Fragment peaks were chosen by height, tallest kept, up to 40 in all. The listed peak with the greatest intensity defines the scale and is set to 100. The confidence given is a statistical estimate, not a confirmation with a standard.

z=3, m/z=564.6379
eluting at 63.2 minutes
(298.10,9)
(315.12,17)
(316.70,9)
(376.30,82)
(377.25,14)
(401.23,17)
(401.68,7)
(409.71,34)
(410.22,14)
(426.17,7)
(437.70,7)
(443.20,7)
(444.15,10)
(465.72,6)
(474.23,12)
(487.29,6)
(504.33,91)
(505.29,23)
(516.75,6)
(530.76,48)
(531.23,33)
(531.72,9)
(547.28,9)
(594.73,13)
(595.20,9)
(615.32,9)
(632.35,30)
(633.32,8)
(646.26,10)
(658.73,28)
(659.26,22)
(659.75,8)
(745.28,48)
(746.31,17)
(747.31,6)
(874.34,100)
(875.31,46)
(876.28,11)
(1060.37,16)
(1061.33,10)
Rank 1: [TMT6plex]-LC[Carbamidomethyl]ELEADGQAK[TMT6plex] - fair or [TMT6plex]-LC[Carbamidomethyl]ELEADQGAK[TMT6plex] - speculative or [TMT6plex]-LC[Carbamidomethyl]ELEADGAQK[TMT6plex] - speculative
Observed mass: 1690.892 Da
Fragment ions for the leading candidate:
315.12: a1
316.70: y4(2+) or b3(2+)
376.30: y1
377.25: y1 M+1
409.71: y6(2+)
437.70: b5(2+)
474.23: y7(2+)
530.76: y8(2+) or b7(2+)
595.20: y9(2+)
632.35: y4 or b3
658.73: b10(2+)
745.28: b4
746.31: b4 M+1
874.34: b5
875.31: b5 M+1
1060.37: b7 or y8

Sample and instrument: Organisms in this study: Homo sapiens and Bos taurus. Sample conditions: strain: MM.1S; material: cells. The enzyme used for digestion was trypsin. Mass spectrometer Orbitrap Fusion Lumos, fragmentation CID. Low-resolution MS/MS; allow 0.5 m/z on fragment masses.